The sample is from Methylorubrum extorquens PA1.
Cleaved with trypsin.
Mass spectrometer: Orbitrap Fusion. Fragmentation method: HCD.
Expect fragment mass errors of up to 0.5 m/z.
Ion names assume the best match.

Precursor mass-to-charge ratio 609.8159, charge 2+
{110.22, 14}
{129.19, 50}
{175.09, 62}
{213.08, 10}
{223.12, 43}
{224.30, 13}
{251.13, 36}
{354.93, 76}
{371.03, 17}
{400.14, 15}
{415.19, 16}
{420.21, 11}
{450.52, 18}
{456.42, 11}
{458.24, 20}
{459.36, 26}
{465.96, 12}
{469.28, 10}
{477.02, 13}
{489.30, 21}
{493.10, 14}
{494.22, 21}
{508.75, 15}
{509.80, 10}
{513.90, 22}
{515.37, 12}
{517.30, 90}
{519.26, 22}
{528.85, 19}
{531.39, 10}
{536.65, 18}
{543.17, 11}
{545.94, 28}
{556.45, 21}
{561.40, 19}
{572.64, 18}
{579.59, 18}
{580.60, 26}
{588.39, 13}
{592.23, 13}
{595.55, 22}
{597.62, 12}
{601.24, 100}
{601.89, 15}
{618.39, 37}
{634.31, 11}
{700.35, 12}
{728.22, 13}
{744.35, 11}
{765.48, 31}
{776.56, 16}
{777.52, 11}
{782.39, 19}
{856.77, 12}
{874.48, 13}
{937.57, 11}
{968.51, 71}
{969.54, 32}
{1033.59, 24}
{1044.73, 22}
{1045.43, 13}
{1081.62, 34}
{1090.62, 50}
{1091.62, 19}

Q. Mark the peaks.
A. 175.09 -> y1 +R | 519.26 -> y5 | 618.39 -> y6 +V | 765.48 -> y7 +F | 1033.59 -> y10 +PGN | 517.30 -> y10++ | 1090.62 -> y11 +G | 545.94 -> y11++ | 700.35 -> b7 | 1044.73 -> b11 | 1091.62 -> y11 13C

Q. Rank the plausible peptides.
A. KGPGNFVSAADR
Conf.: 99%

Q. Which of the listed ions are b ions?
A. b7 and b11.

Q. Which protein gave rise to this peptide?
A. Inositol-1-monophosphatase (KEC54_03320, A0AAX3WGP6), residues 36 to 47 (other genes whose proteins hold it: 2).